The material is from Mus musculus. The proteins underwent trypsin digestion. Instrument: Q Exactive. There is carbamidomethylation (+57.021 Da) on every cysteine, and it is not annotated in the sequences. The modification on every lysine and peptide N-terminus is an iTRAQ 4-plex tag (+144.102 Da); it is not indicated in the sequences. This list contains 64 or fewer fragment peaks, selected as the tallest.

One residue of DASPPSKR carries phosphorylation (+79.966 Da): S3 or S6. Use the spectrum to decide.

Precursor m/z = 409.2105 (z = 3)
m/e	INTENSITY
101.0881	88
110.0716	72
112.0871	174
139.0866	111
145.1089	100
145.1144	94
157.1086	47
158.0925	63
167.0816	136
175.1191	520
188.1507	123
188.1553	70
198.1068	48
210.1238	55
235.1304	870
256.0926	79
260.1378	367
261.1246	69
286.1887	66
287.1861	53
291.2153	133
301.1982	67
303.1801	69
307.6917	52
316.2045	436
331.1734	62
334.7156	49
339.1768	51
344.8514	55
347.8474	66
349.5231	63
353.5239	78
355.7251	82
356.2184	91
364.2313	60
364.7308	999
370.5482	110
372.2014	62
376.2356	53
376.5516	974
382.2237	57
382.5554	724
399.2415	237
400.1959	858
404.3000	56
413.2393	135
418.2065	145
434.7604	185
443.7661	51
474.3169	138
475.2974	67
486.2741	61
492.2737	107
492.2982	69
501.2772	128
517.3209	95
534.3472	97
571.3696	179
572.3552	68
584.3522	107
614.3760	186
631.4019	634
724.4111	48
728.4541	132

The site that agrees with y4++ at 316.2045, y5++ at 364.7308 and y4 at 631.4019 is S3 and not S6. Assigned site S3: DAS[+79.9663]PPSKR.

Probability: 0.99
Matched peaks: 112.09 Imm-R-NH3 | 145.11 intact tag | 157.11 y1-H2O | 158.09 y1-NH3 | 175.12 y1 | 260.14 b1 | 303.18 a2 | 307.69 y4-NH3++ | 316.20 y4++ | 331.17 b2 | 355.73 y5-H2O++ | 356.22 y5-NH3++ | 364.73 y5++ | 376.55 p-H3PO4+++ | 399.24 y6-H3PO4++ | 400.20 b3-H3PO4 | 434.76 y7-H3PO4++ | 517.32 y3-NH3 | 534.35 y3 | 614.38 y4-NH3 | 631.40 y4 | 728.45 y5